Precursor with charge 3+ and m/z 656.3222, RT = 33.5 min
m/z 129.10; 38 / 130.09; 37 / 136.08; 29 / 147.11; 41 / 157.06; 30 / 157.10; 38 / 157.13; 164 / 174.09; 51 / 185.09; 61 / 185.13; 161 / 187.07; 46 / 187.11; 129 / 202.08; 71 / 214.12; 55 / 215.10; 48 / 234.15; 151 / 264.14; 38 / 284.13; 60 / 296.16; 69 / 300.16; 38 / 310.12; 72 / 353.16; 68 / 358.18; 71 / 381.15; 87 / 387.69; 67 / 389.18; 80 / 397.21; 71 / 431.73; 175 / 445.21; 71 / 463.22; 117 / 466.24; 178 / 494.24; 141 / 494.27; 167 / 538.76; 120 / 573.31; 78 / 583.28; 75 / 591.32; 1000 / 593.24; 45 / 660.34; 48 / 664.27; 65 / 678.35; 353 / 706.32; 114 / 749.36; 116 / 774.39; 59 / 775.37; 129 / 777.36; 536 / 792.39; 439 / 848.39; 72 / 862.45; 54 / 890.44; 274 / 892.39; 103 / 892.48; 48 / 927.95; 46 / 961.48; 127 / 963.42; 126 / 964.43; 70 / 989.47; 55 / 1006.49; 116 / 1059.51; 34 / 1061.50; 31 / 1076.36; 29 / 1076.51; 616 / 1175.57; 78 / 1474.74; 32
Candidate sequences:
1. IADGHPDAIADVNSPPYSK | 99%
Modified residues: none; Error: +0.8 ppm; Matched intensity: 85%; Bond coverage: 15 of 18; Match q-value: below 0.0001; Protein: Trafficking protein particle complex subunit 8 (LOC113496471, A0A7E5VT83); Location: 1100-1118; Observed mass: 1965.945 Da
Identified fragments:
m/z 129.10; 38 "y_1-H2O" / 130.09; 37 "y_1-NH3" / 136.08; 29 "immonium Y" / 147.11; 41 "y_1" / 157.06; 30 "unknown" / 157.10; 38 "internal-SP-CO" / 157.13; 164 "a_2" / 174.09; 51 "internal-NS-CO" / 185.09; 61 "internal-SP" / 185.13; 161 "b_2" / 187.07; 46 "internal-AD" / 187.11; 129 "internal-DV-CO" / 202.08; 71 "internal-NS" / 214.12; 55 "internal-VN" / 215.10; 48 "internal-DV" / 234.15; 151 "y_2" / 264.14; 38 "unknown" / 284.13; 60 "internal-PDA" / 296.16; 69 "y_5^2" / 300.16; 38 "b_3" / 310.12; 72 "internal-DGH" / 353.16; 68 "unknown" / 358.18; 71 "internal-PPY" / 381.15; 87 "internal-ADGH" / 387.69; 67 "y_7-H2O^2" / 389.18; 80 "b_8^2" / 397.21; 71 "y_3" / 431.73; 175 "unknown" / 445.21; 71 "internal-SPPY" / 463.22; 117 "unknown" / 466.24; 178 "a_5" / 494.24; 141 "b_5" / 494.27; 167 "y_4" / 538.76; 120 "b_11^2" / 573.31; 78 "y_5-H2O" / 583.28; 75 "internal-PDAIAD" / 591.32; 1000 "y_5" / 593.24; 45 "unknown" / 660.34; 48 "y_6-H2O" / 664.27; 65 "unknown" / 678.35; 353 "y_6" / 706.32; 114 "b_7" / 749.36; 116 "a_8" / 774.39; 59 "y_7-H2O" / 775.37; 129 "y_7-NH3" / 777.36; 536 "b_8" / 792.39; 439 "y_7" / 848.39; 72 "unknown" / 862.45; 54 "a_9" / 890.44; 274 "b_9" / 892.39; 103 "unknown" / 892.48; 48 "unknown" / 927.95; 46 "unknown" / 961.48; 127 "b_10" / 963.42; 126 "unknown" / 964.43; 70 "unknown" / 989.47; 55 "unknown" / 1006.49; 116 "y_9" / 1059.51; 34 "y_10-H2O" / 1061.50; 31 "unknown" / 1076.36; 29 "unknown" / 1076.51; 616 "b_11" / 1175.57; 78 "b_12" / 1474.74; 32 "unknown"

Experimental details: The origin of the sample is Trichoplusia ni. For digestion, trypsin was used. Mass spectrometer: Orbitrap Exploris 480. Fragmentation method: HCD.